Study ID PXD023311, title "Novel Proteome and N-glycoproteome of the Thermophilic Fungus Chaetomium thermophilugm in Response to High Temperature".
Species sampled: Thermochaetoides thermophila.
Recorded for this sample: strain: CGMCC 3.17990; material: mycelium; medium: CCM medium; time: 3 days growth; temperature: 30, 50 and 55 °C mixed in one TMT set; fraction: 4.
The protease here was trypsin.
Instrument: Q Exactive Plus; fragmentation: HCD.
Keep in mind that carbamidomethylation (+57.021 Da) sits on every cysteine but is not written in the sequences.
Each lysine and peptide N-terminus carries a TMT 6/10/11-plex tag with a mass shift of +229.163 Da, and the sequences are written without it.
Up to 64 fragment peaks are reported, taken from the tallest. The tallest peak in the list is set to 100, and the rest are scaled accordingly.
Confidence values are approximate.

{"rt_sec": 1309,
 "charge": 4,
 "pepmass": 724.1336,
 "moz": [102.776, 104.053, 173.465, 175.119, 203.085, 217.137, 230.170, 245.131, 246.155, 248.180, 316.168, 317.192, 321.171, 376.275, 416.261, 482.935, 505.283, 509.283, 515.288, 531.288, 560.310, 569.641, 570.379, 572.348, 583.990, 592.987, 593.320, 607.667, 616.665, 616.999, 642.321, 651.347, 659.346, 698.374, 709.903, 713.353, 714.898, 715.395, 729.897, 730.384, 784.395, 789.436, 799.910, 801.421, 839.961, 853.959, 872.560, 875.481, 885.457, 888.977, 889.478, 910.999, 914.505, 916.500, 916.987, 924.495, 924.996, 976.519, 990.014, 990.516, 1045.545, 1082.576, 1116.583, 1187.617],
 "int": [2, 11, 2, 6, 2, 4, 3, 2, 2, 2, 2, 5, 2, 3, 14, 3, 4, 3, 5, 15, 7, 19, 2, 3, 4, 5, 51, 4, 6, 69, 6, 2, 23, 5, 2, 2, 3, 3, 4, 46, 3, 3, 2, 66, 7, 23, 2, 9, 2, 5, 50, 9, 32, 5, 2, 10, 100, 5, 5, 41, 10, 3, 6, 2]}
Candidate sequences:
1. VKADRDESSPYAAMLAAQDVAAR (prob. 99%)
Modifications: only the fixed ones
Formula: C118[13C]8H207N33[15N]2O40S
Calculated monoisotopic mass: 2892.5169 Da
Mass error: -4.0 ppm
Share of listed intensity explained: 85%
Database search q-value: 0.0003
Protein: 40S ribosomal protein S14-like protein (CTHT_0071230, G0SFL1)
Protein positions: 61-83
Measured neutral mass: 2892.505 Da
Ion assignments:
104.053  M immonium
175.119  y1
203.085  internal AM
217.137  internal ML-CO
230.170  whole tag
245.131  internal ML
246.155  y2
316.168  internal AML
317.192  y3
321.171  y6-H2O^2
416.261  y4
482.935  b9^3
515.288  b10^3
531.288  y5
569.641  b11^3
572.348  b6^2
593.320  b12^3
616.999  b13^3
642.321  y6-NH3
659.346  y6
698.374  b15^3
713.353  y7-NH3
714.898  b9-H2O^2
715.395  b9-H2O^2 isotope
730.384  y7
784.395  y8-NH3
801.421  y8
853.959  b11^2
872.560  b4
889.478  b12^2
914.505  y9
924.996  b13^2
990.516  b14^2
1045.545  y10
1082.576  b16^2
1116.583  y11
1187.617  y12